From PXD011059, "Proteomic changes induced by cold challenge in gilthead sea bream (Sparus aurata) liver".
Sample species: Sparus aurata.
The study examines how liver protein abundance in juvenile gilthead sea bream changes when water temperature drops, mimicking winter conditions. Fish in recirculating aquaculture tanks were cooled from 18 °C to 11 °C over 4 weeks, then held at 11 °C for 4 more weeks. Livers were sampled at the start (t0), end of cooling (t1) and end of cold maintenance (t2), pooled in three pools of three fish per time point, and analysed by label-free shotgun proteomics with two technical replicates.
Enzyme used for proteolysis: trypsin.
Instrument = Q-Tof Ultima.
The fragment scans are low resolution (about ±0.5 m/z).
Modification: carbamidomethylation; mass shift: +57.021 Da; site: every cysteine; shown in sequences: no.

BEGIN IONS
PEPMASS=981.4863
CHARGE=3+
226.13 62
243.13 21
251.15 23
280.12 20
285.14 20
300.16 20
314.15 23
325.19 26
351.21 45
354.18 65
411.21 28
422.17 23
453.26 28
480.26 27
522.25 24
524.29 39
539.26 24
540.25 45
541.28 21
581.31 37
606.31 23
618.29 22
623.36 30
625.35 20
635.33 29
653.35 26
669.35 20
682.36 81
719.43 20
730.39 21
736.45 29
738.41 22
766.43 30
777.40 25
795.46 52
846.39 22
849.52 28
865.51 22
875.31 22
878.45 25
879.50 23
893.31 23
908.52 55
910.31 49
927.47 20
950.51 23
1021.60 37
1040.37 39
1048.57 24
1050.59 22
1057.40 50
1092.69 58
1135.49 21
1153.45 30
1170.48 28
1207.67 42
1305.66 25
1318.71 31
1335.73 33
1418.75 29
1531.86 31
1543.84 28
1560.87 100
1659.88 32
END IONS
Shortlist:
  CFNNSDGDFLIVPQQGEILITTEFGK: 0.99
Mods: only the fixed ones | Elemental formula: C131H200N32O43S | Theoretical neutral mass: 2941.4168 Da | Matched intensity: 46% | Bonds covered: 17 of 25 | Organism: Sparus aurata | Neutral mass: 2941.437 Da | Order not fixed by the main ion series: C1-N3, N4-S5, G7-D8, P13-Q14, G16-E17, F24-K26
Assignments: y14 at 1560.87, y6 at 682.36, y8 at 908.52, y7 at 795.46, b9 at 1057.40, b8 at 910.31, y3 at 351.21, y11 at 1207.67, b9-NH3 at 1040.37, y5 at 581.31, y9 at 1021.60, y12 at 1335.73, y15 at 1659.88, b10-NH3 at 1153.45, b5 at 623.36, b10 at 1170.48, y14-NH3 at 1543.84, y4 at 480.26, y7-H2O at 777.40, y16-NH3^2 or y16-H2O^2 at 878.45, b3 at 422.17, b8-NH3 at 893.31, b6 at 738.41, a2 at 280.12